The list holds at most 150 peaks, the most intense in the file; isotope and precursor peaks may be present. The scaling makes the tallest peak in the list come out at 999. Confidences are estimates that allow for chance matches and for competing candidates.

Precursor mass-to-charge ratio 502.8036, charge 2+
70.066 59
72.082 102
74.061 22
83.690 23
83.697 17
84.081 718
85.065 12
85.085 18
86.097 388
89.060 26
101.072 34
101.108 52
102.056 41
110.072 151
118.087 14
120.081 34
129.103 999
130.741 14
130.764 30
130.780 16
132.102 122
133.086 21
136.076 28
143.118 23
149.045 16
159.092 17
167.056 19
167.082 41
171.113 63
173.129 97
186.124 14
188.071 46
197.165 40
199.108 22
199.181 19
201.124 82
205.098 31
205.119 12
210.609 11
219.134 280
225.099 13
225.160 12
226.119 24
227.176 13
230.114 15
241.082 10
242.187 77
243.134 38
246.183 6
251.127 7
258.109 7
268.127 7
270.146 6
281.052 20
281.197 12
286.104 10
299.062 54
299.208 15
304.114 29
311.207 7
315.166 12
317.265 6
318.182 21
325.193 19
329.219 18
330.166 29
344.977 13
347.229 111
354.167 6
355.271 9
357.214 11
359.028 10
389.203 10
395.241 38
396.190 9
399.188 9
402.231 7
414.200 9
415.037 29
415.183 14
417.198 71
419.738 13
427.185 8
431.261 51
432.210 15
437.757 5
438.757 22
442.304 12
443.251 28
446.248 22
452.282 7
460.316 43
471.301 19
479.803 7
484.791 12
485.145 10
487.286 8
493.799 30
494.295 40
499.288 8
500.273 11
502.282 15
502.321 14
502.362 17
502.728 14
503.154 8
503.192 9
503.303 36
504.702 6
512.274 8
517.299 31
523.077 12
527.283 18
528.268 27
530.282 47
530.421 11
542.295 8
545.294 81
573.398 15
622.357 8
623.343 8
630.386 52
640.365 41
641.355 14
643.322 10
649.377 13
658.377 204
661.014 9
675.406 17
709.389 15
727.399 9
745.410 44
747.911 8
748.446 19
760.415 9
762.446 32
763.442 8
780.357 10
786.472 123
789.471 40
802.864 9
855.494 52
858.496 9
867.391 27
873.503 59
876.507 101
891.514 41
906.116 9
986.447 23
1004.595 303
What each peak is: 132.10 y1 +L, 219.13 y2 +S, 347.23 y3 +K, 460.32 y4 +L, 573.40 y5 +I, 789.47 y7 +SE, 395.24 y7(2+), 876.51 y8 +S, 438.76 y8(2+), 432.21 b4, 545.29 b5 +I, 658.38 b6 +L, 786.47 b7 +K, 873.50 b8 +S, 201.12 y2-18, 329.22 y3-18, 442.30 y4-18, 858.50 y8-18, 199.11 b2-17, 414.20 b4-18, 415.18 b4-17, 527.28 b5-18, 528.27 b5-17, 640.37 b6-18, 641.36 b6-17, 855.49 b8-18, 101.11 a1, 517.30 a5, 630.39 a6, 493.80 parent-18(2+), 494.30 parent-17(2+), 1004.60 parent, 286.10 internal-SSE-18, 304.11 internal-SSE, 330.17 internal-SEI, 355.27 internal-ILK, 417.20 internal-SSEI, 443.25 internal-SEIL, 84.08 K-17 immonium, 86.10 L/I immonium, 102.06 E immonium, 85.09 K-17 immonium 13C
Peptide: KSSEILKSL (secure, 99%)
Modified residues: none
Matched intensity: 51%
Backbone bonds with an ion: 7 of 8
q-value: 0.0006
Taxon: Homo sapiens
Order not shown by the fragments: S3-E4

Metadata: Sample from Homo sapiens. Sample conditions: material: leukemic blasts; clinical group: acute myeloid leukemia; extract: MHC class I peptides. The analysis was done without digesting the sample with a protease. MS used: Q Exactive HF.